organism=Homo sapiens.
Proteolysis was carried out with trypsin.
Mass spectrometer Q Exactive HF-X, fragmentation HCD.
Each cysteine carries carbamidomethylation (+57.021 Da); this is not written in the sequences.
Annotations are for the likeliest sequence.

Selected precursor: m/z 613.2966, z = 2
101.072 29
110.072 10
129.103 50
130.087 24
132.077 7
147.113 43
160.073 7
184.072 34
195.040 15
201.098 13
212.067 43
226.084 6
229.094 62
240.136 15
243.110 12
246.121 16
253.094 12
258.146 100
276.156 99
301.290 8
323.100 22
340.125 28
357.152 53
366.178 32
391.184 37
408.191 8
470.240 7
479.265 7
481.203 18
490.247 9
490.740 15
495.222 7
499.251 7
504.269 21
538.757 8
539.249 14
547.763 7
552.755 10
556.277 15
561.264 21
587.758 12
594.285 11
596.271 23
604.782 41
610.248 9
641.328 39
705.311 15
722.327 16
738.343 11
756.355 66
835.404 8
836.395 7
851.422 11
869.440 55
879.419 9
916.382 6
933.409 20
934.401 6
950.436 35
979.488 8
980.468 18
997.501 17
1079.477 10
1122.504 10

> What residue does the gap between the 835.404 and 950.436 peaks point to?
Gap of 115.032 observed, consistent with residue mass 115.027 for aspartate (D).

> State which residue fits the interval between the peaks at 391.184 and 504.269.
The spacing of 113.085 matches leucine or isoleucine (L/I), whose residue mass is 113.084.

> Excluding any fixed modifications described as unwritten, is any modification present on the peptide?
No modifications to list.

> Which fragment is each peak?
258.146 y2-H2O+
276.156 y2+
756.355 y6+
229.094 b2+
869.440 y7+
357.152 b3+
129.103 y1-H2O+
212.067 b2-NH3+
147.113 y1+
604.782 precursor-NH3++
641.328 y5+
391.184 y3+
950.436 b8+
366.178 internal IDH
101.072 imm. Q
340.125 b3-NH3+
130.087 y1-NH3+
504.269 y4+
933.409 b8-NH3+
481.203 internal DHID
980.468 y8-NH3+
997.501 y8+
722.327 b6+
556.277 y9++
490.740 y8-NH3++
201.098 a2+
253.094 internal DH
243.110 internal NQ
851.422 y7-H2O+
738.343 y6-H2O+
110.072 imm. H
1079.477 b9+
490.247 y8-H2O++
979.488 y8-H2O+
835.404 b7+
547.763 y9-NH3++
499.251 y8++
479.265 internal IDHI
495.222 internal HIDE
470.240 b4+

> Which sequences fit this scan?
  NNQIDHIDEK | 0.99

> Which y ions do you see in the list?
y1, y2, y3, y4, y5, y6, y7, y8 and y9.

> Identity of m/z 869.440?
The annotation at m/z 869.440 is y7+, which stands for the last 7 residues (IDHIDEK), charge 1+.